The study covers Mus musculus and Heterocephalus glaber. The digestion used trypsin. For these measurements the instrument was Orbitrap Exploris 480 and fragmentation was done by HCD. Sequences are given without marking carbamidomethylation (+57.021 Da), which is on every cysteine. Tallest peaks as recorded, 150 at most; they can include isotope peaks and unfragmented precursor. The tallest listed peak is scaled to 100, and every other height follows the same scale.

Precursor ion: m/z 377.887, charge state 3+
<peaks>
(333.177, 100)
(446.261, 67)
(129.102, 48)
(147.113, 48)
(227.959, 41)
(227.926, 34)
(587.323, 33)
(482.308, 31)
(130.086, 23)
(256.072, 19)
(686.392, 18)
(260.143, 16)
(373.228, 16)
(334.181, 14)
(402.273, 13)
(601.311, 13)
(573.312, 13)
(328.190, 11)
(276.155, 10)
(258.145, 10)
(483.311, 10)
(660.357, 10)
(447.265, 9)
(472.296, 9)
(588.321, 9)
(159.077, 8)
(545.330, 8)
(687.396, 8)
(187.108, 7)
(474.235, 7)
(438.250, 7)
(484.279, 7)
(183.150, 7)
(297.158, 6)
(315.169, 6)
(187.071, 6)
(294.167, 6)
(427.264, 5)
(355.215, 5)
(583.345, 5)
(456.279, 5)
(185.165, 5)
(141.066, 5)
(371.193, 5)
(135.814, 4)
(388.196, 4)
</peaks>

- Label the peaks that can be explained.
  y(1) +K 147.113; y(2) +E 276.155; y(3) +G 333.177; y(4) +I 446.261; y(5) +V 545.330; y(6) +D 660.357; b(2) +MK 260.143; b(3) +I 373.228; b(4) +V 472.296; b(5) +D 587.323; b(5)++ 294.167; b(6) +V 686.392; y(1)-H2O 129.102; y(1)-NH3 130.086; y(2)-H2O 258.145; y(3)-H2O 315.169; b(3)-H2O 355.215; internal GE-CO 159.077; internal GE 187.071; internal IVD 328.190; internal KIVD 456.279; y(3) 13C 334.181; y(4) 13C 447.265; b(5) 13C 588.321; b(6) 13C 687.396

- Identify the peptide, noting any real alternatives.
  MKIVDVIGEK
Certainty: 0.99